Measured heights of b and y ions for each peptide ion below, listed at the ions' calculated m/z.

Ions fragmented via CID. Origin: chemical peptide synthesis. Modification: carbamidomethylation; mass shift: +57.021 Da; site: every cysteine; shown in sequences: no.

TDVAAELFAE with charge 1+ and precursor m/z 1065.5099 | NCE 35
```text
- 918.457(999) <b9>
- 847.420(749) <b8>
- 700.351(250) <b7>
- 587.267(70) <b6>
- 679.330(30) <y6>
- 849.435(30) <y8>
- 458.225(20) <b5>
- 608.293(20) <y5>
- 750.367(20) <y7>
- 479.250(10) <y4>
```

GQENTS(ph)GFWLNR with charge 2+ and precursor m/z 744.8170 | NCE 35
```text
- 588.325(999) <y4>
- 402.246(739) <y3>
- 716.306(519) <y11++>
- 289.162(360) <y2>
- 652.277(310) <y10++>
- 792.415(240) <y6>
- 959.414(230) <y7>
- 735.394(160) <y5>
- 1174.504(160) <y9>
- 530.221(140) <b5>
- 1060.461(140) <y8>
- 901.309(120) <b8>
- 697.219(110) <b6>
- 1087.388(110) <b9>
- 1200.472(110) <b10>
- 429.173(100) <b4>
- 1303.547(90) <y10>
- 315.130(80) <b3>
- 1314.515(70) <b11>
- 587.756(60) <y9++>
- 396.711(10) <y6++>
- 480.210(10) <y7++>
- 754.240(10) <b7>
```

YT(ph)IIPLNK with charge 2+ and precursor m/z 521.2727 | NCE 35
```text
- 471.293(999) <y4>
- 571.253(350) <b4>
- 584.377(270) <y5>
- 697.461(240) <y6>
- 345.085(110) <b2>
- 458.169(100) <b3>
- 781.390(40) <b6>
- 878.475(30) <y7>
- 261.156(20) <y2>
- 374.240(20) <y3>
- 895.432(10) <b7>
```

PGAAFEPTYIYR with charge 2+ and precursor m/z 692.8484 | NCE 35
```text
- 812.430(999) <y6>
- 941.473(500) <y7>
- 1088.541(370) <y8>
- 573.267(350) <b6>
- 444.224(140) <b5>
- 297.156(130) <b4>
- 1159.578(120) <y9>
- 226.119(90) <b3>
- 1230.615(50) <y10>
- 338.182(40) <y2>
- 451.266(40) <y3>
- 1287.637(40) <y11>
- 614.330(30) <y4>
- 670.320(30) <b7>
- 1047.515(30) <b10>
- 715.377(20) <y5>
- 934.430(20) <b9>
- 1210.578(20) <b11>
- 615.811(10) <y10++>
```

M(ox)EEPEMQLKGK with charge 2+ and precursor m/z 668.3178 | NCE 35
```text
- 930.508(999) <y8>
- 406.128(340) <b3>
- 1059.550(190) <y9>
- 277.085(130) <b2>
- 704.412(90) <y6>
- 1004.406(90) <b8>
- 445.313(80) <y4>
- 465.758(60) <y8++>
- 530.279(60) <y9++>
- 632.223(60) <b5>
- 204.134(50) <y2>
- 573.372(50) <y5>
- 891.322(50) <b7>
- 1132.501(50) <b9>
- 332.229(40) <y3>
- 763.264(30) <b6>
- 1189.523(30) <b10>
- 595.265(20) <b10++>
- 833.455(20) <y7>
- 1188.593(20) <y10>
- 594.800(10) <y10++>
```

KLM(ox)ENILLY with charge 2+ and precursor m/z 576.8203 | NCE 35
```text
- 486.283(999) <b8++>
- 858.475(649) <b7>
- 971.559(619) <b8>
- 295.165(310) <y2>
- 429.741(230) <b7++>
- 182.081(180) <y1>
- 745.391(110) <b6>
- 408.249(40) <y3>
- 389.222(30) <b3>
- 518.264(30) <b4>
- 521.333(30) <y4>
- 764.419(20) <y6>
- 632.307(10) <b5>
```

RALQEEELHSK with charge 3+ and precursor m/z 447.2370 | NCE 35
```text
- 436.211(999) <y7++>
- 469.288(597) <b4>
- 428.712(528) <b7++>
- 613.330(459) <y5>
- 341.230(425) <b3>
- 598.331(425) <b5>
- 553.783(230) <b9++>
- 484.288(218) <y4>
- 371.204(207) <y3>
- 742.373(207) <y6>
- 597.299(161) <b10++>
- 234.145(149) <y2>
- 871.416(126) <y7>
- 727.373(103) <b6>
- 556.783(92) <y9++>
- 235.148(80) <b4++>
- 485.254(80) <b8++>
- 856.416(80) <b7>
- 299.669(69) <b5++>
- 228.146(57) <b2>
- 242.648(57) <y4++>
- 592.301(57) <y10++>
- 969.500(57) <b8>
- 364.190(46) <b6++>
- 147.113(34) <y1>
- 307.169(34) <y5++>
- 186.106(23) <y3++>
- 500.241(23) <y8++>
```

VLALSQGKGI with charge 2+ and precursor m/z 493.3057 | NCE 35
```text
- 773.452(999) <y8>
- 589.330(649) <y6>
- 797.488(340) <b8>
- 213.160(330) <b2>
- 702.414(320) <y7>
- 284.197(260) <b3>
- 854.509(210) <b9>
- 397.281(170) <b4>
- 374.240(150) <y4>
- 427.758(150) <b9++>
- 484.313(140) <b5>
- 189.123(110) <y2>
- 612.372(90) <b6>
- 387.229(70) <y8++>
- 502.298(60) <y5>
- 443.771(40) <y9++>
- 886.536(40) <y9>
- 317.218(30) <y3>
- 669.393(30) <b7>
- 399.248(20) <b8++>
```

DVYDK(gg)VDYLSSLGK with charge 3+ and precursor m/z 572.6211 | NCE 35
```text
- 751.380(999) <y12++>
- 491.282(210) <y5>
- 604.366(100) <y6>
- 613.290(90) <b9++>
- 556.748(80) <b8++>
- 215.103(70) <b2>
- 669.849(70) <y11++>
- 404.250(60) <y4>
- 767.430(50) <y7>
- 882.457(50) <y8>
- 384.219(40) <y7++>
- 475.217(40) <b7++>
- 735.331(40) <b5>
- 441.732(30) <y8++>
- 302.687(20) <y6++>
- 417.703(20) <b6++>
- 656.806(20) <b10++>
- 756.864(20) <b12++>
- 834.399(20) <b6>
- 949.426(20) <b7>
- 378.166(10) <b3>
- 493.193(10) <b4>
- 612.335(10) <y10++>
- 1112.490(10) <b8>
```

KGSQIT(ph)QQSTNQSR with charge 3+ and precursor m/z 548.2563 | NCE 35
```text
- 504.252(999) <y4>
- 692.332(500) <y6>
- 605.300(370) <y5>
- 476.218(310) <b8++>
- 514.298(230) <b5>
- 519.734(190) <b9++>
- 410.699(140) <y7++>
- 401.214(120) <b4>
- 346.670(110) <y6++>
- 691.309(100) <b12++>
- 823.371(100) <b7>
- 262.151(90) <y2>
- 390.210(90) <y3>
- 951.430(80) <b8>
- 695.312(70) <b6>
- 303.154(40) <y5++>
- 565.235(40) <y9++>
- 627.280(40) <b11++>
- 570.258(30) <b10++>
- 621.777(30) <y10++>
- 734.825(30) <b13++>
- 820.391(30) <y7>
- 175.119(20) <y1>
- 252.630(20) <y4++>
- 412.189(20) <b7++>
- 474.728(20) <y8++>
- 685.807(20) <y11++>
- 729.323(20) <y12++>
- 757.833(20) <y13++>
- 1038.462(10) <b9>
```